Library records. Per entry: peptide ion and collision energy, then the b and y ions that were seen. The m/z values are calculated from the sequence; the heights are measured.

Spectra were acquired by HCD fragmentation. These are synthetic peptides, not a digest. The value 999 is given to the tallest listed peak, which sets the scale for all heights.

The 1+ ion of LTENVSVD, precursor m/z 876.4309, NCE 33
	215.139 (Intensität 715) "b2"
	233.113 (Intensität 102) "y2"
	320.145 (Intensität 91) "y3"
	344.182 (Intensität 204) "b3"
	458.225 (Intensität 999) "b4"
	557.293 (Intensität 965) "b5"
	644.325 (Intensität 193) "b6"

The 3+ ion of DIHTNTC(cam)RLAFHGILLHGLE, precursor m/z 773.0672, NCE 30
	148.060 (Intensität 792) "y1"
	229.118 (Intensität 283) "b2"
	261.145 (Intensität 189) "y2"
	318.166 (Intensität 151) "y3"
	366.177 (Intensität 867) "b3"
	455.225 (Intensität 905) "y4"
	467.225 (Intensität 207) "b4"
	494.782 (Intensität 321) "y9++"
	499.727 (Intensität 151) "b8++"
	556.269 (Intensität 132) "b9++"
	568.309 (Intensität 321) "y5"
	591.788 (Intensität 453) "b10++"
	660.377 (Intensität 113) "y12++"
	665.322 (Intensität 264) "b11++"
	681.393 (Intensität 113) "y6"
	733.852 (Intensität 245) "b12++"
	762.362 (Intensität 735) "b13++"
	818.443 (Intensität 302) "y14++"
	818.904 (Intensität 981) "b14++"
	851.499 (Intensität 358) "y8"
	875.446 (Intensität 999) "b15++"
	925.988 (Intensität 245) "y16++"
	931.988 (Intensität 886) "b16++"
	976.512 (Intensität 905) "y17++"
	1000.518 (Intensität 226) "b17++"
	1045.042 (Intensität 245) "y18++"
	1135.626 (Intensität 151) "y10"

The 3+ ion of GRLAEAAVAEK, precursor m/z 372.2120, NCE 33
	147.113 (Intensität 909) "y1"
	214.130 (Intensität 310) "b2"
	276.155 (Intensität 290) "y2"
	327.214 (Intensität 200) "b3"
	347.193 (Intensität 919) "y3"
	398.251 (Intensität 460) "b4"
	446.261 (Intensität 509) "y4"
	517.298 (Intensität 290) "y5"
	527.294 (Intensität 999) "b5"
	588.335 (Intensität 120) "y6"
	598.331 (Intensität 569) "b6"
	669.368 (Intensität 270) "b7"

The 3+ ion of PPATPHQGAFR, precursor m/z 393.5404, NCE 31
	175.119 (Intensität 420) "y1"
	195.113 (Intensität 30) "b2"
	225.627 (Intensität 30) "y4++"
	266.150 (Intensität 30) "b3"
	301.158 (Intensität 80) "b6++"
	322.187 (Intensität 70) "y2"
	358.185 (Intensität 579) "y6++"
	365.188 (Intensität 30) "b7++"
	367.198 (Intensität 180) "b4"
	393.224 (Intensität 120) "y3"
	393.698 (Intensität 40) "b8++"
	406.712 (Intensität 649) "y7++"
	450.246 (Intensität 719) "y4"
	457.236 (Intensität 120) "y8++"
	464.250 (Intensität 40) "b5"
	492.754 (Intensität 100) "y9++"
	541.281 (Intensität 300) "y10++"
	578.305 (Intensität 999) "y5"
	601.309 (Intensität 90) "b6"
	715.363 (Intensität 220) "y6"
	812.416 (Intensität 809) "y7"
	913.464 (Intensität 120) "y8"
	984.501 (Intensität 90) "y9"

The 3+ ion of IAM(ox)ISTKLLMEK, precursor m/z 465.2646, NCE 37
	147.113 (Intensität 999) "y1"
	185.128 (Intensität 440) "b2"
	276.155 (Intensität 579) "y2"
	317.186 (Intensität 170) "y5++"
	332.164 (Intensität 340) "b3"
	407.196 (Intensität 689) "y3"
	431.757 (Intensität 60) "y7++"
	445.248 (Intensität 50) "b4"
	475.273 (Intensität 220) "y8++"
	520.280 (Intensität 639) "y4"
	531.815 (Intensität 180) "y9++"
	605.333 (Intensität 110) "y10++"
	633.364 (Intensität 619) "y5"
	640.851 (Intensität 110) "y11++"
	761.459 (Intensität 300) "y6"
	862.507 (Intensität 310) "y7"
	949.539 (Intensität 979) "y8"
	1062.623 (Intensität 320) "y9"

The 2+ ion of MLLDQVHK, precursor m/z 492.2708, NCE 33
	147.113 (Intensität 769) "y1"
	245.132 (Intensität 390) "b2"
	284.172 (Intensität 559) "y2"
	358.216 (Intensität 30) "b3"
	370.208 (Intensität 80) "y6++"
	383.240 (Intensität 110) "y3"
	426.751 (Intensität 60) "y7++"
	511.299 (Intensität 180) "y4"
	626.326 (Intensität 450) "y5"
	739.410 (Intensität 999) "y6"
	852.494 (Intensität 300) "y7"

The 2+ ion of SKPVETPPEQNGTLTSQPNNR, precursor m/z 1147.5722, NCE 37
	175.119 (Intensität 110) "y1"
	216.134 (Intensität 180) "b2"
	500.258 (Intensität 629) "y4"
	628.316 (Intensität 80) "y5"
	642.346 (Intensität 70) "b6"
	715.348 (Intensität 140) "y6"
	778.377 (Intensität 70) "y14++"
	816.396 (Intensität 180) "y7"
	826.903 (Intensität 999) "y15++"
	929.480 (Intensität 90) "y8"
	1030.528 (Intensität 60) "y9"
	1087.549 (Intensität 170) "y10"
	1201.592 (Intensität 160) "y11"
	1329.651 (Intensität 170) "y12"
	1458.693 (Intensität 60) "y13"
	1555.746 (Intensität 270) "y14"
	1652.799 (Intensität 749) "y15"
	1753.846 (Intensität 130) "y16"

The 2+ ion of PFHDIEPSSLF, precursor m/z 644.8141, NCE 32
	166.086 (Intensität 609) "y1"
	279.170 (Intensität 200) "y2"
	370.174 (Intensität 70) "b6++"
	382.187 (Intensität 100) "b3"
	418.701 (Intensität 210) "b7++"
	462.217 (Intensität 50) "b8++"
	497.214 (Intensität 340) "b4"
	505.733 (Intensität 80) "b9++"
	550.287 (Intensität 120) "y5"
	610.298 (Intensität 250) "b5"
	679.330 (Intensität 40) "y6"
	739.341 (Intensität 999) "b6"
	836.394 (Intensität 50) "b7"
	923.426 (Intensität 90) "b8"
	1010.458 (Intensität 410) "b9"
	1123.542 (Intensität 80) "b10"

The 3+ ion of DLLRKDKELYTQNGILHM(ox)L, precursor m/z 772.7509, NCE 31
	132.102 (Intensität 54) "y1"
	229.118 (Intensität 135) "b2"
	279.137 (Intensität 486) "y2"
	416.196 (Intensität 567) "y3"
	435.264 (Intensität 135) "b7++"
	498.303 (Intensität 108) "b4"
	499.785 (Intensität 351) "b8++"
	529.280 (Intensität 270) "y4"
	556.327 (Intensität 675) "b9++"
	626.398 (Intensität 81) "b5"
	637.859 (Intensität 999) "b10++"
	642.364 (Intensität 81) "y5"
	688.383 (Intensität 513) "b11++"
	699.386 (Intensität 270) "y6"
	741.425 (Intensität 243) "b6"
	752.412 (Intensität 351) "b12++"
	809.433 (Intensität 189) "b13++"
	813.429 (Intensität 297) "y7"
	837.944 (Intensität 270) "b14++"
	869.520 (Intensität 135) "b7"
	894.486 (Intensität 486) "b15++"
	941.487 (Intensität 108) "y8"
	951.028 (Intensität 783) "b16++"
	998.563 (Intensität 162) "b8"
	1019.558 (Intensität 243) "b17++"
	1042.535 (Intensität 270) "y9"
	1111.647 (Intensität 135) "b9"
	1205.598 (Intensität 81) "y10"
	1274.710 (Intensität 81) "b10"

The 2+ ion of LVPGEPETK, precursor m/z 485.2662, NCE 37
	147.113 (Intensität 130) "y1"
	213.160 (Intensität 150) "b2"
	248.160 (Intensität 599) "y2"
	377.203 (Intensität 50) "y3"
	379.190 (Intensität 759) "y7++"
	474.256 (Intensität 999) "y4"
	603.298 (Intensität 70) "y5"
	660.320 (Intensität 679) "y6"
	757.373 (Intensität 559) "y7"

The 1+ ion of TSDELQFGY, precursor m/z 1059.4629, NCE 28
	182.081 (Intensität 140) "y1"
	189.087 (Intensität 50) "b2"
	239.103 (Intensität 270) "y2"
	304.114 (Intensität 260) "b3"
	386.171 (Intensität 210) "y3"
	433.157 (Intensität 999) "b4"
	514.230 (Intensität 340) "y4"
	546.241 (Intensität 959) "b5"
	627.314 (Intensität 70) "y5"
	674.299 (Intensität 649) "b6"
	821.368 (Intensität 470) "b7"
	878.389 (Intensität 170) "b8"

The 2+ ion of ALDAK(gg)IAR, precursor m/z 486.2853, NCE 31
	175.119 (Intensität 80) "y1"
	185.128 (Intensität 190) "b2"
	246.156 (Intensität 110) "y2"
	300.155 (Intensität 140) "b3"
	301.193 (Intensität 30) "y4++"
	336.711 (Intensität 50) "y5++"
	359.240 (Intensität 190) "y3"
	371.193 (Intensität 20) "b4"
	394.225 (Intensität 70) "y6++"
	450.767 (Intensität 90) "y7++"
	601.378 (Intensität 190) "y4"
	613.330 (Intensität 30) "b5"
	672.415 (Intensität 300) "y5"
	726.414 (Intensität 10) "b6"
	787.442 (Intensität 999) "y6"
	900.526 (Intensität 30) "y7"